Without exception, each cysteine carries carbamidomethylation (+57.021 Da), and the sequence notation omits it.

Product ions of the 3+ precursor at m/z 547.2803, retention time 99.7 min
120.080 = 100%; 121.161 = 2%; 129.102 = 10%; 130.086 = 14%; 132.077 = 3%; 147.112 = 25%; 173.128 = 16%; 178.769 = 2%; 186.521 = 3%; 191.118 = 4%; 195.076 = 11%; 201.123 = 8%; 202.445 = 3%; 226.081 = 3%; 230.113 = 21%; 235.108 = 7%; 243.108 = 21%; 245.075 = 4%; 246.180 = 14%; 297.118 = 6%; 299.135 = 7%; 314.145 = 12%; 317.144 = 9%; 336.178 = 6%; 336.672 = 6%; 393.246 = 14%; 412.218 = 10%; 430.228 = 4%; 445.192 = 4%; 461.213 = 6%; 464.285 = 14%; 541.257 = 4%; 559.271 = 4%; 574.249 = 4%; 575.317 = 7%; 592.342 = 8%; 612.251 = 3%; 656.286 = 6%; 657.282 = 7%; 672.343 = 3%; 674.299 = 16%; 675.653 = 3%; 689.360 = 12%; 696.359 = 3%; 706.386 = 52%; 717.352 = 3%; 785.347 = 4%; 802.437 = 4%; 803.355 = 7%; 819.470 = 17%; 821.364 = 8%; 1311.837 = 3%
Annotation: 120.080 imm F, 129.102 y1-18, 130.086 y1-17, 147.112 y1, 173.128 SI-28 internal, 201.123 SI internal, 230.113 b2, 243.108 NQ internal, 245.075 ED internal, 246.180 y2, 299.135 b3-18, 314.145 NQA internal, 317.144 b3, 393.246 y3, 412.218 b4-18, 430.228 b4, 445.192 SIED internal, 461.213 NQAF internal, 464.285 y4, 541.257 b5-18, 559.271 b5, 575.317 y5-17, 592.342 y5, 656.286 b6-18, 674.299 b6, 689.360 y6-17, 706.386 y6, 802.437 y7-17, 803.355 b7-18, 819.470 y7, 821.364 b7
Best hit: TQSIEDFLNQAFVK
How sure: 99%
PTMs: none; Molecular formula: C74H114N18O24; Mass error: -3.8 ppm; Bond coverage: 12 of 13; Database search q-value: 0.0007; Protein match: Uncharacterized protein (NVIE_021690, A0A060HIP8); Position in protein: 259-272; Organism: Nitrososphaera viennensis

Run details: Sample from Nitrososphaera viennensis EN76. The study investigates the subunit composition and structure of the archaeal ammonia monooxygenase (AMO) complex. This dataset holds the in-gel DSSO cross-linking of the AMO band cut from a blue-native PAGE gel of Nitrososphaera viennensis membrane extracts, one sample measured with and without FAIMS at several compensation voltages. The sample: strain: EN76; material: membrane protein complex (ammonia monooxygenase band); treatment: DSSO cross-linking; medium: freshwater medium with ammonium chloride and pyruvate, continuous culture; extract: DDM membrane extract, BN-PAGE band 7. Protease for the digest: trypsin. Fragmentation by HCD; spectra measured on Q Exactive HF.